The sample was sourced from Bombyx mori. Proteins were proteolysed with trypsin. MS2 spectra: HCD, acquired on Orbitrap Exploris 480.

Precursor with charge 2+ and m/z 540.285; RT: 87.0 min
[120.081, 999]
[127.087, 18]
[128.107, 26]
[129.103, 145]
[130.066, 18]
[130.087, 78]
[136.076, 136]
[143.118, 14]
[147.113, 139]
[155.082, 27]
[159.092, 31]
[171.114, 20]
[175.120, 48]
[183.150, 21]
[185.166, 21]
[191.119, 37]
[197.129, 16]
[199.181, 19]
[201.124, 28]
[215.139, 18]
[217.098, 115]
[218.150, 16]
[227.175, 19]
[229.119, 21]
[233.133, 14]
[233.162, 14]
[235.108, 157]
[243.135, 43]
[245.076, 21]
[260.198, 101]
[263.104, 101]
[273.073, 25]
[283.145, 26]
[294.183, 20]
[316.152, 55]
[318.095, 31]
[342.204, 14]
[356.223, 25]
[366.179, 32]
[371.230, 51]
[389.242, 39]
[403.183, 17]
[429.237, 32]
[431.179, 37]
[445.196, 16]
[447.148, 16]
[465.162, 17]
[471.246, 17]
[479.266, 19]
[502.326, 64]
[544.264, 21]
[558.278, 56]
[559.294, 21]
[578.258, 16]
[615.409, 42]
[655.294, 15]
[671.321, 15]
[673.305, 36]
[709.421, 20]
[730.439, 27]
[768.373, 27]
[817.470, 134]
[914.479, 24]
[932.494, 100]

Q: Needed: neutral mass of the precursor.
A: 1078.555 Da = 2 × (m/z − 1.00728).

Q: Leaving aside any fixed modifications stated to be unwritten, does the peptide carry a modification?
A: No reportable modification.

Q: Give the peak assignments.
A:
y1	147.113
y2	260.198
y3	389.242
y4	502.326
y5	615.409
y6	730.439
y7	817.470
y8	932.494
b2	263.104
b4	465.162
y1-H2O	129.103
y1-NH3	130.087
y3-H2O	371.230
y8-H2O	914.479
b4-H2O	447.148
a2	235.108
internal-IL-CO	199.181
internal-DI-CO	201.124
internal-LE-CO	215.139
internal-IL	227.175
internal-DI	229.119
internal-LE	243.135
internal-SDI	316.152
internal-DSD	318.095
internal-DIL	342.204
internal-SDIL	429.237
internal-DSDI	431.179
internal-DILE	471.246
imm F	120.081

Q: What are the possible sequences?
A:
1) FDSDILEIK (confident)